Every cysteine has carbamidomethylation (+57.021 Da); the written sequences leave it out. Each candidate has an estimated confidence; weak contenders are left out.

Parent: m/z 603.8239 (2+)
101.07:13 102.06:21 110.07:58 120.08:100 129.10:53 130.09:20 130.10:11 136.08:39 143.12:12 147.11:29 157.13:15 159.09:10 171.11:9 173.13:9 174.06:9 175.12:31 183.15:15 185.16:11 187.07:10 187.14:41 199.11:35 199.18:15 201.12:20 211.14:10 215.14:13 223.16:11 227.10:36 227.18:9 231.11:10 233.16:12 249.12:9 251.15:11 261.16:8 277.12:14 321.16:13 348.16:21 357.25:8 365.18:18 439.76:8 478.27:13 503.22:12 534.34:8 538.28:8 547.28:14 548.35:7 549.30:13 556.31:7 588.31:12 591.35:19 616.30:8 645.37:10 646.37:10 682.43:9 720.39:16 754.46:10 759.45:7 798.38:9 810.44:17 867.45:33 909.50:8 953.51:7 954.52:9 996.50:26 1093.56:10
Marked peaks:
ion	m/z
y1	147.11
y2	365.18
y3	478.27
y4	591.35
y5	720.39
y6	867.45
y7	996.50
y8	1093.56
y8++	547.28
b2	211.14
b5	616.30
y1-H2O	129.10
y1-NH3	130.09
y2-NH3	348.16
y8-H2O++	538.28
a2	183.15
int(PEFE)	503.22
E immonium	102.06
F immonium	120.08
W immonium	159.09
Proposed peptide: IPEFELLW[Dioxidation]K - fairly high
Calculated monoisotopic mass: 1205.6332 Da
Bond coverage: 8 of 8
Protein's organism: Homo sapiens
Observed mass: 1205.633 Da
Order not fixed by the main ion series: none

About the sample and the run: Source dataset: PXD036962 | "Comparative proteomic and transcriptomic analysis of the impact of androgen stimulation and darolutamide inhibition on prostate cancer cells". Taxonomy: Homo sapiens. Experimental condition: strain: VCaP; material: prostate cancer cell line. Protease for the digest: trypsin. Instrument: Q Exactive Plus (fragmentation by HCD).